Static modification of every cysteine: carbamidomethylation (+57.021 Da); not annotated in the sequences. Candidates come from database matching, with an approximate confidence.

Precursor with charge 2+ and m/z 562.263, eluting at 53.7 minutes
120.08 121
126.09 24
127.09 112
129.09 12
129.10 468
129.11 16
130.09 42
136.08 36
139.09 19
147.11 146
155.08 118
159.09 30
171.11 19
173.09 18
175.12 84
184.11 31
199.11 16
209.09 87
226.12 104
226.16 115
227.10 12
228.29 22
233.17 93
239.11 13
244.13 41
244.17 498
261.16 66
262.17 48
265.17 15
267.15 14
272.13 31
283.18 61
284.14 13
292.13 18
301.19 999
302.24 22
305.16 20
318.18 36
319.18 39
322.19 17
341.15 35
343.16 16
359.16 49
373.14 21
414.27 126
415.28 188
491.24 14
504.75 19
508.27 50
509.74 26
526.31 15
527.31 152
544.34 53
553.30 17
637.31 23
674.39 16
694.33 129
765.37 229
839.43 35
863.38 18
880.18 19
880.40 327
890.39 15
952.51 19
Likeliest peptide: DKDAGEWFR
Match probability: 99%
PTMs: none
Calculated mass: 1122.5094 Da
Matched intensity: 25%
Bonds covered: 8 of 8
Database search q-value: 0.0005
Observed mass: 1122.511 Da
Explained peaks: 880.40 [y7] | 765.37 [y6] | 694.33 [y5] | 120.08 [immonium F] | 226.12 [b2-18] | 175.12 [y1] | 508.27 [y3] | 359.16 [b3] | 244.13 [b2] | 341.15 [b3-18] | 159.09 [immonium W] | 637.31 [y4] | 305.16 [y2-17] | 504.75 [y8^2+] | 863.38 [y7-17] | 322.19 [y2] | 129.11 [immonium R] | 491.24 [y3-17] | 227.10 [b2-17]

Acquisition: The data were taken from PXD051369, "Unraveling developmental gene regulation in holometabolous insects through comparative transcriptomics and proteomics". This sample is of Bombyx mori origin. The peptides result from digestion with trypsin. Note that the data were acquired on Orbitrap Exploris 480 with HCD fragmentation.